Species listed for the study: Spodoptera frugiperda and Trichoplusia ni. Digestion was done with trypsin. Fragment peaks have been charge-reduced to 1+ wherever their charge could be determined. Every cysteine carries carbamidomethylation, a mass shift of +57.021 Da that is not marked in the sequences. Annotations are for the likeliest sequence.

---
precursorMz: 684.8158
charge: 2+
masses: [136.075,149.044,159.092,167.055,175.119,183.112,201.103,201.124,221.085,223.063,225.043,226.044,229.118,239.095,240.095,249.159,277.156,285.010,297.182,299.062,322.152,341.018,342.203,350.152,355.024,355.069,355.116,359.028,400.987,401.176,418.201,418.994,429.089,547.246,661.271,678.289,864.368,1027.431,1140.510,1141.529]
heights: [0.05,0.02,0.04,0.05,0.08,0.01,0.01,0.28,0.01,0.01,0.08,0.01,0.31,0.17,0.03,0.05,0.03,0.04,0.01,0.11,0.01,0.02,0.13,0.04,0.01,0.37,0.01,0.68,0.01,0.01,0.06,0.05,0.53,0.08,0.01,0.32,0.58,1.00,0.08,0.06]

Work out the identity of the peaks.
| m/z | ion |
|---|---|
| 136.08 | Y immonium |
| 159.09 | W immonium |
| 175.12 | y1+ |
| 201.12 | a2+ |
| 229.12 | b2+ |
| 249.16 | int(IY-CO) |
| 277.16 | int(IY) |
| 342.20 | b3+ |
| 350.15 | int(YW) |
| 401.18 | y3-NH3+ |
| 418.20 | y3+ |
| 547.25 | y4+ |
| 678.29 | y5+ |
| 864.37 | y6+ |
| 1027.43 | y7+ |
| 1140.51 | y8+ |

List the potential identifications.
DLIYWMEQDR [99%]

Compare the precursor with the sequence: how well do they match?
Theoretical m/z 684.8163; mass error -0.7 ppm.